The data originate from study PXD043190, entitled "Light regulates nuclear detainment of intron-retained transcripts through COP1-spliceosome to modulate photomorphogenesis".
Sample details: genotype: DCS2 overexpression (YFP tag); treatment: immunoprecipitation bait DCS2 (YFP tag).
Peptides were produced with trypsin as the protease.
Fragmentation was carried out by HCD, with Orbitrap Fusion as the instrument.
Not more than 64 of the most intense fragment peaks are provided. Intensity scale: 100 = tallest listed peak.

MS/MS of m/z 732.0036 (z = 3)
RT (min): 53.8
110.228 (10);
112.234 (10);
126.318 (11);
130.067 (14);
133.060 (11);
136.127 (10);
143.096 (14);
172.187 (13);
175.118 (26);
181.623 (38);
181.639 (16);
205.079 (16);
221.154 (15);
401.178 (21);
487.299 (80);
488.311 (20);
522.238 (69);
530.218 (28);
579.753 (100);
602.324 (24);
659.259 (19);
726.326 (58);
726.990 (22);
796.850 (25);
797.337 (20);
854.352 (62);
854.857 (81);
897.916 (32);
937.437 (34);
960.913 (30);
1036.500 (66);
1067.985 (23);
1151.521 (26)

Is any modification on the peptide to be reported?
None.

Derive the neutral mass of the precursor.
Evaluating 3 × (m/z − 1.00728) gives 2192.989 Da.

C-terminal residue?
Arginine, i.e. R.

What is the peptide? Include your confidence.
* REDEERLDDVGYDDVGGVR [99%]

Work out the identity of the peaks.
y1 (175.118), b3 (401.178), y5 (487.299), b8++ (522.238), b4 (530.218), b9++ (579.753), y6 (602.324), b5 (659.259), precursor-NH3+++ (726.326), b13++ (796.850), b14++ (854.352), b14++ iso1 (854.857), y9 (937.437), b17++ (960.913), y10 (1036.500), y11 (1151.521)

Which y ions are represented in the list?
y1, y5, y6, y9, y10 and y11.

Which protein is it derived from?
Cell division control protein 48 homolog A (CDC48A, P54609), residues 195 to 213; number of other genes with the same peptide: 1.

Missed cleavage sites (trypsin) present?
The sequence shows 2: after R1 and R6.